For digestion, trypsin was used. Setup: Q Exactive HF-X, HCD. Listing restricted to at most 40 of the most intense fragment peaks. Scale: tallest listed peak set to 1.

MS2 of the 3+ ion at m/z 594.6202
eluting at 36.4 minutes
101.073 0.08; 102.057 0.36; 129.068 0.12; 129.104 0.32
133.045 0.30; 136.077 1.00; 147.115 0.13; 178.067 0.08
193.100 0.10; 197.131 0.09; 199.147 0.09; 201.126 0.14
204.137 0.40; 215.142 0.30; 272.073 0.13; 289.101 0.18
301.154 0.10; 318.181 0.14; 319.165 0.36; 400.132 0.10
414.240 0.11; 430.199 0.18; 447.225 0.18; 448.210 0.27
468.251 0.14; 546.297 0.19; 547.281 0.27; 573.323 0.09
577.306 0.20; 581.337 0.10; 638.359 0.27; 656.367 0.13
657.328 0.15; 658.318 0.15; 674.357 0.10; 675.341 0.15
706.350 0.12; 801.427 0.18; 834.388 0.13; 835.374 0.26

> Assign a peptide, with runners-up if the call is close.
EIKDLGYEC[+57.0215]QVENGK
Match confidence: fairly confident, 90%

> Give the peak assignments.
mz,ion
101.073,Imm-Q
102.057,a(1)
129.104,y(1)-H2O
133.045,Imm-C(cam)
136.077,Imm-Y
147.115,y(1)
204.137,y(2)
215.142,a(2)
289.101,int(C[+57.0215]Q)
301.154,y(3)-NH3
318.181,y(3)
414.240,int(KDLG)
430.199,y(4)-NH3
447.225,y(4)
468.251,b(4)-H2O
546.297,y(5)
581.337,b(5)-H2O
638.359,b(6)-H2O
656.367,b(6)
657.328,y(6)-NH3
674.357,y(6)
801.427,b(7)-H2O
834.388,y(7)

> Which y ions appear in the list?
y1, y2, y3, y4, y5, y6 and y7.

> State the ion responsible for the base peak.
The ion Imm-Y accounts for m/z 136.077: the immonium ion of tyrosine.

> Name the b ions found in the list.
b6.